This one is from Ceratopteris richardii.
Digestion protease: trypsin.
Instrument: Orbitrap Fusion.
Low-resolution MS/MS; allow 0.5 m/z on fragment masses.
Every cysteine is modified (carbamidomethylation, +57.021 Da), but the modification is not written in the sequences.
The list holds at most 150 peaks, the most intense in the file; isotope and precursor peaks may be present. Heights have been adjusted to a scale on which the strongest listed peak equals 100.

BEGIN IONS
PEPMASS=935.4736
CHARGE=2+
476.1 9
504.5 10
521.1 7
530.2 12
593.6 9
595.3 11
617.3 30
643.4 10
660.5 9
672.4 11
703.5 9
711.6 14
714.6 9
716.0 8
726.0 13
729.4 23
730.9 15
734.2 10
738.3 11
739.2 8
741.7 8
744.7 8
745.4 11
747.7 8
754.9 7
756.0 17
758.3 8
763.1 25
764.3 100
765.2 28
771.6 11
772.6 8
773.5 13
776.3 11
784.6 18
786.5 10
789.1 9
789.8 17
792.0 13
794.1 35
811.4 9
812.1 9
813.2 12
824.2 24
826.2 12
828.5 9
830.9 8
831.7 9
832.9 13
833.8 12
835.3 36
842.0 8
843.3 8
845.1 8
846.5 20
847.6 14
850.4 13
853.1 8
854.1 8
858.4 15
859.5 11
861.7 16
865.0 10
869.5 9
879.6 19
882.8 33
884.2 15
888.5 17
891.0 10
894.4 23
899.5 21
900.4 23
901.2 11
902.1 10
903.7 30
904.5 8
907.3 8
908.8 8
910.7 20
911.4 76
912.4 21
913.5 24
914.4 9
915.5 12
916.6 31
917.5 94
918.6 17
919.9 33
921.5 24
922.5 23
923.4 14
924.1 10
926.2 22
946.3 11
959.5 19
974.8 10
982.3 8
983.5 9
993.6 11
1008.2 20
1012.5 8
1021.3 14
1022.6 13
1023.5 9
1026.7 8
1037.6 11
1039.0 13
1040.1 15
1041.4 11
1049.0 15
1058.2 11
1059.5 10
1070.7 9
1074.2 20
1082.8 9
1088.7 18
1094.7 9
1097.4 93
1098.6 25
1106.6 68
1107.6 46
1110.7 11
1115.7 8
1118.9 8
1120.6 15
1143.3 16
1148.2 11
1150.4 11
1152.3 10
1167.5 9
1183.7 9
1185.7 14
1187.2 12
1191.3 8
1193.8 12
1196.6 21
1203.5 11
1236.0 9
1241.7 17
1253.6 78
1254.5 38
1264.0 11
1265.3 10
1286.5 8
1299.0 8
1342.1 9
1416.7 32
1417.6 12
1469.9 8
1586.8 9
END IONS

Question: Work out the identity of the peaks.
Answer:
764.3	y6
911.4	y7
1097.4	y9
1196.6	y10
1253.6	y11
1416.7	y12
1586.8	y14
794.1	y14^2+
617.3	b6
773.5	b8
888.5	b9
959.5	b10
1106.6	b11
765.2	y6 M+1
912.4	y7 M+1
1098.6	y9 M+1
1107.6	b11 M+1
1254.5	y11 M+1
1417.6	y12 M+1

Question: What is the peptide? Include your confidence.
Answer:
- GLIGLYGVDAFPFTEDR, high

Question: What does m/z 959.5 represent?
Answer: m/z 959.5 corresponds to b10, i.e. the first 10 residues (GLIGLYGVDA), charge 1+.

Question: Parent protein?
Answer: protein-disulfide reductase (KP509_32G016200, A0A8T2QR32), residues 476 to 492.

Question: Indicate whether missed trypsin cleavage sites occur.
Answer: There are none.